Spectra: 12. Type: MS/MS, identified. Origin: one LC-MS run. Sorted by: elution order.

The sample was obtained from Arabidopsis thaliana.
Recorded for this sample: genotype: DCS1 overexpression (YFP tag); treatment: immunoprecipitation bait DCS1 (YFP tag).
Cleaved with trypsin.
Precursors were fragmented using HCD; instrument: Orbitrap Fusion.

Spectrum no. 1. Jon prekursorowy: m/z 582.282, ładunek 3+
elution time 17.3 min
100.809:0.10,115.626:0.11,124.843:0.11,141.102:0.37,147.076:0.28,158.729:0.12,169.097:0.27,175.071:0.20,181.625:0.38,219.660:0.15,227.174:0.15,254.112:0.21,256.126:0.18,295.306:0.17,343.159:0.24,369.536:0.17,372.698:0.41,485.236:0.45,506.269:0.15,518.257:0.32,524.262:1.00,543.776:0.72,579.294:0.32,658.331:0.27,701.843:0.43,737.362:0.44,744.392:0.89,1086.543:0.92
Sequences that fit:
1. SSPASSAAPSSAPAKDEGK (90%)
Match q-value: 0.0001; Neutral mass: 1743.824 Da
Assignments:
100.809:0.10 = ?,115.626:0.11 = ?,124.843:0.11 = ?,141.102:0.37 = int(PA-28),147.076:0.28 = a(2),158.729:0.12 = ?,169.097:0.27 = int(PA),175.071:0.20 = b(2),181.625:0.38 = ?,219.660:0.15 = ?,227.174:0.15 = ?,254.112:0.21 = b(3)-18,256.126:0.18 = ?,295.306:0.17 = ?,343.159:0.24 = b(4),369.536:0.17 = ?,372.698:0.41 = y(7)^2,485.236:0.45 = int(PASSAA),506.269:0.15 = ?,518.257:0.32 = ?,524.262:1.00 = y(17)^3,543.776:0.72 = y(11)^2,579.294:0.32 = y(12)^2,658.331:0.27 = y(14)^2,701.843:0.43 = y(15)^2,737.362:0.44 = y(16)^2,744.392:0.89 = y(7),1086.543:0.92 = y(11)

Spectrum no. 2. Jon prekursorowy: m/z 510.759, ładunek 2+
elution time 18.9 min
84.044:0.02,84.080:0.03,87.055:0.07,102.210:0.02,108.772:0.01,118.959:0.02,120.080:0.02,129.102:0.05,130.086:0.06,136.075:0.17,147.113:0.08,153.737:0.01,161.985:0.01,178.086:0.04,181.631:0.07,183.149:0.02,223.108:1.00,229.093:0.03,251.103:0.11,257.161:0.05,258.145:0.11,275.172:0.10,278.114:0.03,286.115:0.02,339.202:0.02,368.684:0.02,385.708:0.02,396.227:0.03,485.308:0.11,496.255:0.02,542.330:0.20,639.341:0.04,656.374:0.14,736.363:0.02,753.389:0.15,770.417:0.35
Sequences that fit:
1. SYNNGPIQK (99%)
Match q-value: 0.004; Neutral mass: 1019.503 Da
Assignments:
84.044:0.02 = imm. Q-17,84.080:0.03 = imm. K-17,87.055:0.07 = imm. N,102.210:0.02 = ?,108.772:0.01 = ?,118.959:0.02 = ?,120.080:0.02 = ?,129.102:0.05 = y(1)-18,130.086:0.06 = y(1)-17,136.075:0.17 = imm. Y,147.113:0.08 = y(1),153.737:0.01 = ?,161.985:0.01 = ?,178.086:0.04 = ?,181.631:0.07 = ?,183.149:0.02 = ?,223.108:1.00 = a(2),229.093:0.03 = int(NN),251.103:0.11 = b(2),257.161:0.05 = y(2)-18,258.145:0.11 = y(2)-17,275.172:0.10 = y(2),278.114:0.03 = int(YN),286.115:0.02 = int(NNG),339.202:0.02 = int(PIQ),368.684:0.02 = ?,385.708:0.02 = y(7)^2,396.227:0.03 = int(GPIQ),485.308:0.11 = y(4),496.255:0.02 = ?,542.330:0.20 = y(5),639.341:0.04 = y(6)-17,656.374:0.14 = y(6),736.363:0.02 = ?,753.389:0.15 = y(7)-17,770.417:0.35 = y(7)

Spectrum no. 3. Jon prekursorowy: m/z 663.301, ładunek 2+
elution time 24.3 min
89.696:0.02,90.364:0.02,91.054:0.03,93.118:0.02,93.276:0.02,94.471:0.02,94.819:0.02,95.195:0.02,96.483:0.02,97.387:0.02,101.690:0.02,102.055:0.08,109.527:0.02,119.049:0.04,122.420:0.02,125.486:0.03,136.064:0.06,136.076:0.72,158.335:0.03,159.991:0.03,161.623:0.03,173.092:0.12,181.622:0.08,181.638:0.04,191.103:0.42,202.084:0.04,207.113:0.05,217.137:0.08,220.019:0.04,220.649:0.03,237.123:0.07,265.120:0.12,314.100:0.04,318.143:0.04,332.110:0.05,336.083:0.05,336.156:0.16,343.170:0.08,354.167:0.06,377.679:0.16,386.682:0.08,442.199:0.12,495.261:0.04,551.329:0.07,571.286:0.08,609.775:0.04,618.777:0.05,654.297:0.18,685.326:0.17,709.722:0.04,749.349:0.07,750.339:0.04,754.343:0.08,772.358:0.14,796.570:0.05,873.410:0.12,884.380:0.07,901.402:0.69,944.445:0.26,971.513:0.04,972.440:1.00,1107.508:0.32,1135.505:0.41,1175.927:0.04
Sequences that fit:
1. RGEVENSEAYTA (99%)
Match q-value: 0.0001; Neutral mass: 1324.587 Da
Assignments:
89.696:0.02 = ?,90.364:0.02 = ?,91.054:0.03 = ?,93.118:0.02 = ?,93.276:0.02 = ?,94.471:0.02 = ?,94.819:0.02 = ?,95.195:0.02 = ?,96.483:0.02 = ?,97.387:0.02 = ?,101.690:0.02 = ?,102.055:0.08 = imm. E,109.527:0.02 = ?,119.049:0.04 = ?,122.420:0.02 = ?,125.486:0.03 = ?,136.064:0.06 = ?,136.076:0.72 = imm. Y,158.335:0.03 = ?,159.991:0.03 = ?,161.623:0.03 = ?,173.092:0.12 = y(2)-18,181.622:0.08 = ?,181.638:0.04 = ?,191.103:0.42 = y(2),202.084:0.04 = int(NS),207.113:0.05 = ?,217.137:0.08 = ?,220.019:0.04 = ?,220.649:0.03 = ?,237.123:0.07 = int(YT-28),265.120:0.12 = int(YT),314.100:0.04 = ?,318.143:0.04 = ?,332.110:0.05 = ?,336.083:0.05 = ?,336.156:0.16 = y(3)-18,343.170:0.08 = b(3),354.167:0.06 = y(3),377.679:0.16 = b(7)-18^2,386.682:0.08 = b(7)^2,442.199:0.12 = b(8)-18^2,495.261:0.04 = ?,551.329:0.07 = ?,571.286:0.08 = b(5),609.775:0.04 = b(11)-18^2,618.777:0.05 = b(11)^2,654.297:0.18 = p-18^2,685.326:0.17 = b(6),709.722:0.04 = ?,749.349:0.07 = ?,750.339:0.04 = ?,754.343:0.08 = b(7)-18,772.358:0.14 = b(7),796.570:0.05 = ?,873.410:0.12 = a(8),884.380:0.07 = ?,901.402:0.69 = b(8),944.445:0.26 = a(9),971.513:0.04 = ?,972.440:1.00 = b(9),1107.508:0.32 = a(10),1135.505:0.41 = b(10),1175.927:0.04 = ?

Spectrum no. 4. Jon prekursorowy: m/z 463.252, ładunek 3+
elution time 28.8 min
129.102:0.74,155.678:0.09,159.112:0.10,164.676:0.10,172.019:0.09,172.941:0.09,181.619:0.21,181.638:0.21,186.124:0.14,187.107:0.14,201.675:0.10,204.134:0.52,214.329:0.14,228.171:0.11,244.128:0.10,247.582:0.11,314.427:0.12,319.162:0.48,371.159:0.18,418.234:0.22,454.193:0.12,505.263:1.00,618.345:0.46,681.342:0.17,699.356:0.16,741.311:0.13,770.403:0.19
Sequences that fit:
1. VKPSGETAISVDGK (99%)
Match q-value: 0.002; Neutral mass: 1386.734 Da
Assignments:
129.102:0.74 = y(1)-18,155.678:0.09 = ?,159.112:0.10 = ?,164.676:0.10 = ?,172.019:0.09 = ?,172.941:0.09 = ?,181.619:0.21 = ?,181.638:0.21 = ?,186.124:0.14 = y(2)-18,187.107:0.14 = y(2)-17,201.675:0.10 = ?,204.134:0.52 = y(2),214.329:0.14 = ?,228.171:0.11 = b(2),244.128:0.10 = y(5)-18^2,247.582:0.11 = ?,314.427:0.12 = ?,319.162:0.48 = y(3),371.159:0.18 = int(PSGE),418.234:0.22 = y(4),454.193:0.12 = ?,505.263:1.00 = y(5),618.345:0.46 = y(6),681.342:0.17 = ?,699.356:0.16 = ?,741.311:0.13 = ?,770.403:0.19 = b(8)

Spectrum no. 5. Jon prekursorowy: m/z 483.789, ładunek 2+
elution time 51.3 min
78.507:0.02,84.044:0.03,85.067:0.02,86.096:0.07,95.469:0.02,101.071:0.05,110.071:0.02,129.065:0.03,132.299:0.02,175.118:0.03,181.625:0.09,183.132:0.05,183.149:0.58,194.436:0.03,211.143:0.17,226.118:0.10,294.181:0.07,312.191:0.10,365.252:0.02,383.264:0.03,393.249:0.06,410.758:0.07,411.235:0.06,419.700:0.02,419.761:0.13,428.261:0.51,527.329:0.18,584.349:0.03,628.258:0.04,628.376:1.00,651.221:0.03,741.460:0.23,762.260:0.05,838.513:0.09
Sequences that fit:
1. GAPITVPVGR (99%)
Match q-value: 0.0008; Neutral mass: 965.563 Da
Assignments:
78.507:0.02 = ?,84.044:0.03 = ?,85.067:0.02 = ?,86.096:0.07 = imm. L/I,95.469:0.02 = ?,101.071:0.05 = a(2),110.071:0.02 = ?,129.065:0.03 = b(2),132.299:0.02 = ?,175.118:0.03 = y(1),181.625:0.09 = ?,183.132:0.05 = ?,183.149:0.58 = int(PI-28),194.436:0.03 = ?,211.143:0.17 = int(PI),226.118:0.10 = b(3),294.181:0.07 = int(PIT-18),312.191:0.10 = int(PIT),365.252:0.02 = ?,383.264:0.03 = ?,393.249:0.06 = ?,410.758:0.07 = y(8)-18^2,411.235:0.06 = y(4)-17,419.700:0.02 = ?,419.761:0.13 = y(8)^2,428.261:0.51 = y(4),527.329:0.18 = y(5),584.349:0.03 = ?,628.258:0.04 = ?,628.376:1.00 = y(6),651.221:0.03 = ?,741.460:0.23 = y(7),762.260:0.05 = ?,838.513:0.09 = y(8)

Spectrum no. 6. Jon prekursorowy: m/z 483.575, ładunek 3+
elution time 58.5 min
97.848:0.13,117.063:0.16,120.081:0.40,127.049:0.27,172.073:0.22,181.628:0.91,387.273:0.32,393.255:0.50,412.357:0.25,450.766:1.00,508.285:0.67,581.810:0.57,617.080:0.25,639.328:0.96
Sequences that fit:
1. GNDFDDRELIVR (99%)
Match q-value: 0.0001; Neutral mass: 1447.703 Da
Assignments:
97.848:0.13 = ?,117.063:0.16 = ?,120.081:0.40 = imm. F,127.049:0.27 = ?,172.073:0.22 = b(2),181.628:0.91 = ?,387.273:0.32 = y(3),393.255:0.50 = y(6)^2,412.357:0.25 = ?,450.766:1.00 = y(7)^2,508.285:0.67 = y(8)^2,581.810:0.57 = y(9)^2,617.080:0.25 = ?,639.328:0.96 = y(10)^2

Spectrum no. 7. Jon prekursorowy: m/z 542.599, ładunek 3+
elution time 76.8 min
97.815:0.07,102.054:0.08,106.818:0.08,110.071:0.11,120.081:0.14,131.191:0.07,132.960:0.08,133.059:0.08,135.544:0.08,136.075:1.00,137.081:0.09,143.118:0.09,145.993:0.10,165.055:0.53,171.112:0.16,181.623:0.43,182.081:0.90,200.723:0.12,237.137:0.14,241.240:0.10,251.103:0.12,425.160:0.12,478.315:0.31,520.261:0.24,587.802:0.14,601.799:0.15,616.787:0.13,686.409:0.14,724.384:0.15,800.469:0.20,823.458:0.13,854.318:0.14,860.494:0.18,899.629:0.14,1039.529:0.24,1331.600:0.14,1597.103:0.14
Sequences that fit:
1. KIHVPEGYDYELY (85%)
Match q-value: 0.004; Protein's organism: Arabidopsis thaliana; Neutral mass: 1624.775 Da
Assignments:
97.815:0.07 = ?,102.054:0.08 = imm. E,106.818:0.08 = ?,110.071:0.11 = imm. H,120.081:0.14 = ?,131.191:0.07 = ?,132.960:0.08 = ?,133.059:0.08 = ?,135.544:0.08 = ?,136.075:1.00 = imm. Y,137.081:0.09 = imm. Y+i,143.118:0.09 = ?,145.993:0.10 = ?,165.055:0.53 = ?,171.112:0.16 = ?,181.623:0.43 = ?,182.081:0.90 = y(1),200.723:0.12 = ?,237.137:0.14 = int(HV),241.240:0.10 = ?,251.103:0.12 = ?,425.160:0.12 = ?,478.315:0.31 = b(4),520.261:0.24 = b(9)^2,587.802:0.14 = ?,601.799:0.15 = b(10)^2,616.787:0.13 = ?,686.409:0.14 = b(6)-18,724.384:0.15 = ?,800.469:0.20 = ?,823.458:0.13 = ?,854.318:0.14 = ?,860.494:0.18 = ?,899.629:0.14 = ?,1039.529:0.24 = b(9),1331.600:0.14 = b(11),1597.103:0.14 = ?

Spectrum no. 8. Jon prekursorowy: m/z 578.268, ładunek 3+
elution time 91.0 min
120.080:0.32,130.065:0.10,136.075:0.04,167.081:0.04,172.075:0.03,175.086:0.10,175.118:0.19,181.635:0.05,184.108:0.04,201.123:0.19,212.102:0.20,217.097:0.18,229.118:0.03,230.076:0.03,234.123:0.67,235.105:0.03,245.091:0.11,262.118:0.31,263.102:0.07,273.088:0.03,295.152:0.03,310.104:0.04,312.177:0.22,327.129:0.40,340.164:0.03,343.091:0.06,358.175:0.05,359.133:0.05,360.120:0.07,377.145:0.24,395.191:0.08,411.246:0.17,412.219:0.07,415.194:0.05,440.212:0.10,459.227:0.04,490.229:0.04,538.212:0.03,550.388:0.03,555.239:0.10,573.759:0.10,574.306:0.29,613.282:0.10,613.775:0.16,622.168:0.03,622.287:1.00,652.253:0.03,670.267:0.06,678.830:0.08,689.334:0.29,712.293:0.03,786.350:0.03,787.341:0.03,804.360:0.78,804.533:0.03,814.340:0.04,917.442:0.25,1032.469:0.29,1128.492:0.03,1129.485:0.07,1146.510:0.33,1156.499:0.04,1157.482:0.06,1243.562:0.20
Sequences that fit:
1. NFDLPNDIDDYVHR (99%)
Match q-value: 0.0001; Neutral mass: 1731.782 Da
Assignments:
120.080:0.32 = imm. F,130.065:0.10 = ?,136.075:0.04 = imm. Y,167.081:0.04 = ?,172.075:0.03 = ?,175.086:0.10 = ?,175.118:0.19 = y(1),181.635:0.05 = ?,184.108:0.04 = int(PN-28),201.123:0.19 = int(DL-28),212.102:0.20 = int(PN),217.097:0.18 = ?,229.118:0.03 = int(DL),230.076:0.03 = int(ND),234.123:0.67 = a(2),235.105:0.03 = int(FD-28),245.091:0.11 = b(2)-17,262.118:0.31 = b(2),263.102:0.07 = int(FD),273.088:0.03 = ?,295.152:0.03 = y(2)-17,310.104:0.04 = ?,312.177:0.22 = y(2),327.129:0.40 = int(PND),340.164:0.03 = ?,343.091:0.06 = ?,358.175:0.05 = ?,359.133:0.05 = b(3)-18,360.120:0.07 = b(3)-17,377.145:0.24 = b(3),395.191:0.08 = ?,411.246:0.17 = y(3),412.219:0.07 = ?,415.194:0.05 = ?,440.212:0.10 = int(DLPN),459.227:0.04 = y(7)^2,490.229:0.04 = b(4),538.212:0.03 = ?,550.388:0.03 = ?,555.239:0.10 = int(PNDID),573.759:0.10 = y(9)^2,574.306:0.29 = y(4),613.282:0.10 = y(10)-18^2,613.775:0.16 = y(10)-17^2,622.168:0.03 = ?,622.287:1.00 = y(10)^2,652.253:0.03 = ?,670.267:0.06 = int(PNDIDD),678.830:0.08 = y(11)^2,689.334:0.29 = y(5),712.293:0.03 = ?,786.350:0.03 = y(6)-18,787.341:0.03 = y(6)-17,804.360:0.78 = y(6),804.533:0.03 = ?,814.340:0.04 = ?,917.442:0.25 = y(7),1032.469:0.29 = y(8),1128.492:0.03 = y(9)-18,1129.485:0.07 = y(9)-17,1146.510:0.33 = y(9),1156.499:0.04 = ?,1157.482:0.06 = ?,1243.562:0.20 = y(10)

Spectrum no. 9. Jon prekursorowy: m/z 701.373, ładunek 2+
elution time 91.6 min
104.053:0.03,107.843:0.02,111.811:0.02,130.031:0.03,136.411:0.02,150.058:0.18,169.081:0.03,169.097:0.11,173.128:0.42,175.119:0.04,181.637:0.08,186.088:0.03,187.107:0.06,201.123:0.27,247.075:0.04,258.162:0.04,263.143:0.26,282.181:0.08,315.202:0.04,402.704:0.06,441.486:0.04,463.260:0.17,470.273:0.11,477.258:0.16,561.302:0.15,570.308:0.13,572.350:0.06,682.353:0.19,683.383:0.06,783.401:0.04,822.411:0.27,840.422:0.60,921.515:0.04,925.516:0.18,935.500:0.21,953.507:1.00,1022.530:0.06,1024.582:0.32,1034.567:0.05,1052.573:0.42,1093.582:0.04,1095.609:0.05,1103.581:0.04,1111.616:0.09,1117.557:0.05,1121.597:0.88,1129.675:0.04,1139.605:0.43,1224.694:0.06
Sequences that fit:
1. EAIRPDTGLVSIM (99%)
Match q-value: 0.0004; Neutral mass: 1400.731 Da
Assignments:
104.053:0.03 = imm. M,107.843:0.02 = ?,111.811:0.02 = ?,130.031:0.03 = ?,136.411:0.02 = ?,150.058:0.18 = y(1),169.081:0.03 = ?,169.097:0.11 = int(VS-18),173.128:0.42 = int(SI-28),175.119:0.04 = ?,181.637:0.08 = ?,186.088:0.03 = ?,187.107:0.06 = int(VS),201.123:0.27 = int(SI),247.075:0.04 = ?,258.162:0.04 = ?,263.143:0.26 = y(2),282.181:0.08 = ?,315.202:0.04 = ?,402.704:0.06 = ?,441.486:0.04 = ?,463.260:0.17 = ?,470.273:0.11 = b(4),477.258:0.16 = b(9)^2,561.302:0.15 = b(11)-18^2,570.308:0.13 = b(11)^2,572.350:0.06 = ?,682.353:0.19 = b(6),683.383:0.06 = ?,783.401:0.04 = b(7),822.411:0.27 = b(8)-18,840.422:0.60 = b(8),921.515:0.04 = ?,925.516:0.18 = a(9),935.500:0.21 = b(9)-18,953.507:1.00 = b(9),1022.530:0.06 = ?,1024.582:0.32 = a(10),1034.567:0.05 = b(10)-18,1052.573:0.42 = b(10),1093.582:0.04 = ?,1095.609:0.05 = ?,1103.581:0.04 = ?,1111.616:0.09 = a(11),1117.557:0.05 = ?,1121.597:0.88 = b(11)-18,1129.675:0.04 = ?,1139.605:0.43 = b(11),1224.694:0.06 = ?

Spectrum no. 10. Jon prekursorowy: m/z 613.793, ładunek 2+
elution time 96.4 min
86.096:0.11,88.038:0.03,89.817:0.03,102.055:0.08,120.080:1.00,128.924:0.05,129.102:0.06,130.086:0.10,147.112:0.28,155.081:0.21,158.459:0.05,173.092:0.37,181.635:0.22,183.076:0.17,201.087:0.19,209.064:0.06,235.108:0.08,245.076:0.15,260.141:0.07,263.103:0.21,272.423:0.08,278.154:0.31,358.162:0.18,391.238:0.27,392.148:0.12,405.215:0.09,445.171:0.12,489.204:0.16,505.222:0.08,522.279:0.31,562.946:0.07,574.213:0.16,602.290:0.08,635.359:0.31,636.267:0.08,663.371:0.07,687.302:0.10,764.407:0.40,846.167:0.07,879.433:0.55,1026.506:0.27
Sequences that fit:
1. EAFDELMLMK (99%)
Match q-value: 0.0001; Neutral mass: 1225.571 Da
Assignments:
86.096:0.11 = imm. L/I,88.038:0.03 = imm. D,89.817:0.03 = ?,102.055:0.08 = a(1),120.080:1.00 = imm. F,128.924:0.05 = ?,129.102:0.06 = y(1)-18,130.086:0.10 = y(1)-17,147.112:0.28 = y(1),155.081:0.21 = ?,158.459:0.05 = ?,173.092:0.37 = a(2),181.635:0.22 = ?,183.076:0.17 = b(2)-18,201.087:0.19 = b(2),209.064:0.06 = ?,235.108:0.08 = int(FD-28),245.076:0.15 = int(DE),260.141:0.07 = y(2)-18,263.103:0.21 = int(FD),272.423:0.08 = ?,278.154:0.31 = y(2),358.162:0.18 = int(DEL),391.238:0.27 = y(3),392.148:0.12 = int(FDE),405.215:0.09 = ?,445.171:0.12 = b(4)-18,489.204:0.16 = int(DELM),505.222:0.08 = ?,522.279:0.31 = y(4),562.946:0.07 = ?,574.213:0.16 = b(5)-18,602.290:0.08 = ?,635.359:0.31 = y(5),636.267:0.08 = ?,663.371:0.07 = ?,687.302:0.10 = b(6)-18,764.407:0.40 = y(6),846.167:0.07 = ?,879.433:0.55 = y(7),1026.506:0.27 = y(8)

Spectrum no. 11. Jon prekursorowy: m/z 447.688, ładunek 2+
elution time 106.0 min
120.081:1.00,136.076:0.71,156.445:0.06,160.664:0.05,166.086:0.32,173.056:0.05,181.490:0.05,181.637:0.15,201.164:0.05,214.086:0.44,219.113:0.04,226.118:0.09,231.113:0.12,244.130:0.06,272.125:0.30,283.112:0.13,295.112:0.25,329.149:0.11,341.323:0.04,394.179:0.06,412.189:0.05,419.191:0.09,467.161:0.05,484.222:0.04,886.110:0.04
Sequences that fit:
1. DGVFM(+15.99)YF (99%)
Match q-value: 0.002; Neutral mass: 893.361 Da
Assignments:
120.081:1.00 = imm. F,136.076:0.71 = imm. Y,156.445:0.06 = ?,160.664:0.05 = ?,166.086:0.32 = y(1),173.056:0.05 = b(2),181.490:0.05 = ?,181.637:0.15 = ?,201.164:0.05 = ?,214.086:0.44 = ?,219.113:0.04 = ?,226.118:0.09 = ?,231.113:0.12 = ?,244.130:0.06 = a(3),272.125:0.30 = b(3),283.112:0.13 = ?,295.112:0.25 = int(FM(+15.99)),329.149:0.11 = y(2),341.323:0.04 = ?,394.179:0.06 = int(VFM(+15.99)),412.189:0.05 = y(3)-64,419.191:0.09 = b(4),467.161:0.05 = ?,484.222:0.04 = ?,886.110:0.04 = ?

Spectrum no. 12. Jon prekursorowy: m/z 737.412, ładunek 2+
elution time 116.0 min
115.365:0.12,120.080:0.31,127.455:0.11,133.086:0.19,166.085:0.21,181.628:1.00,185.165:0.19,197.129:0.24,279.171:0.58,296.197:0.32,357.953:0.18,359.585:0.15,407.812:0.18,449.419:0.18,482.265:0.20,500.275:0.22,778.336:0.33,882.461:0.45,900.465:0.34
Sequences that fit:
1. LADTVLDATPVVIF (90%)
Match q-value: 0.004; Neutral mass: 1472.809 Da
Assignments:
115.365:0.12 = ?,120.080:0.31 = imm. F,127.455:0.11 = ?,133.086:0.19 = ?,166.085:0.21 = y(1),181.628:1.00 = ?,185.165:0.19 = ?,197.129:0.24 = int(PV),279.171:0.58 = y(2),296.197:0.32 = int(PVV),357.953:0.18 = ?,359.585:0.15 = ?,407.812:0.18 = ?,449.419:0.18 = ?,482.265:0.20 = b(5)-18,500.275:0.22 = b(5),778.336:0.33 = ?,882.461:0.45 = b(9)-18,900.465:0.34 = b(9)